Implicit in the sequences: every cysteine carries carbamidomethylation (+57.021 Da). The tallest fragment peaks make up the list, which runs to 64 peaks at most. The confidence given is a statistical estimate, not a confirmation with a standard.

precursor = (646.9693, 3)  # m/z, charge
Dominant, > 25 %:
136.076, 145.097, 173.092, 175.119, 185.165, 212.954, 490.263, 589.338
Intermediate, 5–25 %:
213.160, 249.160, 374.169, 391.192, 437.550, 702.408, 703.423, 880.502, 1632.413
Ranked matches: {"TAEDVGSTTEDMLVVSER": 0.90}
Molecular formula: C78H131N21O34S; Error: -1.4 ppm; Backbone bonds with an ion: 6 of 17; Precursor neutral mass: 1937.886 Da; Order not fixed by the main ion series: T1-A2, E3-M12, S16-E17
Interpreted peaks:
mz,ion
145.10,a2
173.09,b2
175.12,y1
185.17,internal-LV-CO
213.16,internal-LV
374.17,y3-NH3
391.19,y3
490.26,y4
589.34,y5
702.41,y6

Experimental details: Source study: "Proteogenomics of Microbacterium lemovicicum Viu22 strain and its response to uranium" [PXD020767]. The sample was prepared from Microbacterium sp. LEw-1055. Sample details: strain: Viu22. For digestion, trypsin was used. Spectra from Q Exactive HF.